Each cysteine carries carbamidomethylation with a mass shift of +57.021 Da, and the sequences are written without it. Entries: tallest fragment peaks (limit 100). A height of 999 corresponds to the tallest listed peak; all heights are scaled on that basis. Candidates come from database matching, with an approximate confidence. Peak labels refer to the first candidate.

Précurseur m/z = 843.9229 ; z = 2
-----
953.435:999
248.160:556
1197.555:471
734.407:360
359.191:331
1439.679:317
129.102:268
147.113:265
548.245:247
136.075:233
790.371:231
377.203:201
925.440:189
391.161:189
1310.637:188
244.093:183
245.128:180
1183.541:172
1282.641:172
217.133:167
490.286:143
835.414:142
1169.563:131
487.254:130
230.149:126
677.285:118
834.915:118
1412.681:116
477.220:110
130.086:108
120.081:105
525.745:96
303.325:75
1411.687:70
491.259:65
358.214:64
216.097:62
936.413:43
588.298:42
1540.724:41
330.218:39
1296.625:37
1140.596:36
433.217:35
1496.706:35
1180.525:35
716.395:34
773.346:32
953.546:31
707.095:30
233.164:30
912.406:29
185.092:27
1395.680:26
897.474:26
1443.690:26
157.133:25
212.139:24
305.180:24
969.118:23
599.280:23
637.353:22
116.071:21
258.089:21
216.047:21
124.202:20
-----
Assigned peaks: 953.435 is b7 | 248.160 is y2 | 1197.555 is b9 | 734.407 is y6 | 359.191 is y3-H2O | 1439.679 is b11 | 129.102 is y1-H2O | 147.113 is y1 | 548.245 is b4 | 136.075 is imm(Y) | 790.371 is b6 | 377.203 is y3 | 925.440 is a7 | 1310.637 is b10 | 245.128 is internal PF | 1282.641 is a10 | 217.133 is internal PF-CO | 490.286 is y4 | 835.414 is parent-NH3^2 | 1169.563 is a9 | 487.254 is internal PFIE | 230.149 is y2-H2O | 677.285 is b5 | 834.915 is parent-H2O^2 | 1412.681 is a11 isotope | 477.220 is b7^2 | 130.086 is y1-NH3 | 120.081 is imm(F) | 525.745 is b8^2 | 1411.687 is a11 | 358.214 is internal PFI | 936.413 is b7-NH3 | 588.298 is internal PFIET | 1540.724 is b12 | 433.217 is b3 | 1180.525 is b9-NH3 | 716.395 is y6-H2O | 773.346 is b6-NH3 | 897.474 is y7 | 599.280 is b9^2 | 637.353 is y5
Candidate peptides:
1. RFEDELYPFIETK: 99%
PTMs: none
Chemical formula: C79H115N17O24
Theoretical neutral mass: 1685.8301 Da
Bonds covered: 10 of 12
Measured neutral mass: 1685.831 Da
Order not shown by the fragments: R1-E3
Likely interfering peptide: NEFIGNVYEEWGTK, charge 2, m/z 843.40; its peaks: 244.093 is b2 | 305.180 is y3 | 391.161 is b3 | 491.259 is y4 | 912.406 is y7

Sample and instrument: The analysed material came from Nautilia sp. PV-1. Peptides were generated by digestion with trypsin. Analysis was carried out on Q Exactive HF.